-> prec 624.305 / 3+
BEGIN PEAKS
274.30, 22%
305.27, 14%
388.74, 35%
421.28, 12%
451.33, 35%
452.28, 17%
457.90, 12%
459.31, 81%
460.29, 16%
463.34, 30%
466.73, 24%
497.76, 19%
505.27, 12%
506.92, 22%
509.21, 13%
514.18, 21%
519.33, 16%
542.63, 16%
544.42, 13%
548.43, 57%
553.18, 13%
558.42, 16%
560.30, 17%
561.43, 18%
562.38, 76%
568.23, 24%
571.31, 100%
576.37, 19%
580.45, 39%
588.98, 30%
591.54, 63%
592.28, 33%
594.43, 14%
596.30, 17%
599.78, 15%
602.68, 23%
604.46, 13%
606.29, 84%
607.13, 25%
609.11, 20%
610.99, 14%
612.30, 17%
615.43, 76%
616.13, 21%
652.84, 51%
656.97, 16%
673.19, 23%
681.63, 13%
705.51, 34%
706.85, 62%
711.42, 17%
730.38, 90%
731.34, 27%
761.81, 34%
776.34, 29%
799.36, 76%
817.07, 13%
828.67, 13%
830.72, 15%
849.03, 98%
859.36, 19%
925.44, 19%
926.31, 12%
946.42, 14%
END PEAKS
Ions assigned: 274.30 [y2], 459.31 [y4], 673.19 [y6], 730.38 [y7], 859.36 [y8], 946.42 [y9], 505.27 [b2], 576.37 [b3], 705.51 [b4], 776.34 [b5], 925.44 [b6], 506.92 [b7 2+], 571.31 [b8 2+], 599.78 [b9 2+], 706.85 [b11 2+], 799.36 [b13 2+], 849.03 [b14 2+], 562.38 [b8-H2O 2+], 548.43 [y10 2+ or a3], 558.42 [y5 or b3-H2O], 460.29 [y4 isotope], 731.34 [y7 isotope], 926.31 [b6 isotope]
Best candidate: (tmtpro)-SLAEAC(mmts)SEGDVNAVR
Est. probability: 99%
Modifications: a TMTpro tag on the N-terminus and methylthio (MMTS) blocking on C6
Share of listed intensity explained: 48%
Cleavages seen: 11 of 14
Observed mass: 1869.893 Da
Residues the ladder does not order: S1-L2, D10-V11, N12-A13

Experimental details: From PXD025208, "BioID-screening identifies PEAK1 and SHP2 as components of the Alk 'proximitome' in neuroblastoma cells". The material is from Homo sapiens. Sample details: strain: neuroblastoma cell line expressing inducible ALK-BirA*; material: cells; extract: streptavidin pull-down of biotinylated proteins. Proteolysis was carried out with trypsin. Instrument: Orbitrap Fusion Lumos; fragmentation: CID. Expect fragment mass errors of up to 0.5 m/z.